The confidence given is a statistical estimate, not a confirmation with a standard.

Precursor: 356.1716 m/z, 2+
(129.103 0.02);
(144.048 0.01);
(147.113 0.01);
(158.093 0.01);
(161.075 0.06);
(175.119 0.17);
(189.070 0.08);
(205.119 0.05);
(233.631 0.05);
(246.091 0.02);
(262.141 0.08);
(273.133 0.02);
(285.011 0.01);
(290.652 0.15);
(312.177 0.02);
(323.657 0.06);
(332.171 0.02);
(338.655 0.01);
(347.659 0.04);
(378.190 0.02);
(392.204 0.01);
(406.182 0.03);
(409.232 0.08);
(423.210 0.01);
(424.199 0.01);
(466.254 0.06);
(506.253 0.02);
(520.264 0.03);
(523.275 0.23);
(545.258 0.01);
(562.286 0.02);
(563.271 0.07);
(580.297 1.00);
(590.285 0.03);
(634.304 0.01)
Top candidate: MGGGPHR
Estimated confidence: 99%
Monoisotopic mass: 710.3282 Da; Share of listed intensity explained: 85%; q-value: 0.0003; Source protein: Hephaestin (cp, A0A8C4EIT7); Position in protein: 969-975; Precursor neutral mass: 710.329 Da
Labelled peaks: 175.12: y1, 312.18: y2, 409.23: y3, 466.25: y4, 233.63: y4^2+, 523.28: y5, 262.14: y5^2+, 580.30: y6, 290.65: y6^2+, 189.07: b2, 246.09: b3, 158.09: y1-17, 392.20: y3-17, 506.25: y5-17, 563.27: y6-17, 161.08: a2, 347.66: p-17^2+

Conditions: The sample material stems from Dicentrarchus labrax. Sample conditions: material: blood serum. The protease used was trypsin. Instrument: Orbitrap Exploris 480.